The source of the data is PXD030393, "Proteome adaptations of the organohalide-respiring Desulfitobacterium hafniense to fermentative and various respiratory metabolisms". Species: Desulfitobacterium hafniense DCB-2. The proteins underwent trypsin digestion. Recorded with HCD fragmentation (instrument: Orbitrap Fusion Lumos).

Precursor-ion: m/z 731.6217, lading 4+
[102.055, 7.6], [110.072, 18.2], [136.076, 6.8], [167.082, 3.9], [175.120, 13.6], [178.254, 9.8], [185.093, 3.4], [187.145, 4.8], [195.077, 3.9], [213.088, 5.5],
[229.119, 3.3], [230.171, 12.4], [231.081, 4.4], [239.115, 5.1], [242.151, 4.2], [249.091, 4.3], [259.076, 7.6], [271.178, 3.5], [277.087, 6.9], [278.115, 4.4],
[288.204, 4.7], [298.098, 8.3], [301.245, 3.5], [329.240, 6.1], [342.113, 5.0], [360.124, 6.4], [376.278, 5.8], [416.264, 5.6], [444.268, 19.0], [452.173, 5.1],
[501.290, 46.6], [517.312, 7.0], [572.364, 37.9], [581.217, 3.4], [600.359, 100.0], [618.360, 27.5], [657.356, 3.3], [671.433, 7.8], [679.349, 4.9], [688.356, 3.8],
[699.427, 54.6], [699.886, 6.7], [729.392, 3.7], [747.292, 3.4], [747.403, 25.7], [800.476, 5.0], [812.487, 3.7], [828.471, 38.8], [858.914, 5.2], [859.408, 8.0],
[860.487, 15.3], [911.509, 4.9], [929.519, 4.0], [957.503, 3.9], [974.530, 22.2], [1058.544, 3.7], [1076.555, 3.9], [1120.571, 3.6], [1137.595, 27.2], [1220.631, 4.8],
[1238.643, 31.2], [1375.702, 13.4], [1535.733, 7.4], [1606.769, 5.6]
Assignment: [+229.1629]-VDGVVEM[+15.9949]TLQAC[+57.0215]HTYNLETTQIR
Confidence: 65%
Also possible: [+229.1629]-VDGVVETM[+15.9949]LQAC[+57.0215]HTYNLETTQIR 35%
The peaks leave doubt about the order of one residue pair.
Neutral mass: 2922.458 Da
Ions assigned for the first candidate:
102.055,imm. E
110.072,imm. H
136.076,imm. Y
175.120,y1
229.119,int. VE
230.171,intact tag
231.081,int. M[+15.9949]T-18
239.115,int. HT
242.151,int. LQ
249.091,int. M[+15.9949]T
259.076,int. EM[+15.9949]-18
271.178,y2-17
277.087,int. EM[+15.9949]
278.115,int. YN
288.204,y2
298.098,int. C[+57.0215]H
301.245,a1
329.240,b1
416.264,y3
444.268,b2
501.290,b3
517.312,y4
572.364,a4
600.359,b4
618.360,y5
671.433,a5
679.349,y11-18^2
688.356,y11^2
699.427,b5
729.392,y6-18
747.403,y6
800.476,a6
828.471,b6
858.914,y14-18^2
859.408,y14-17^2
860.487,y7
911.509,b7-64
957.503,b7-18
974.530,y8
1058.544,b8-18
1076.555,b8
1120.571,y9-17
1137.595,y9
1220.631,y10-18
1238.643,y10
1375.702,y11
1535.733,y12
1606.769,y13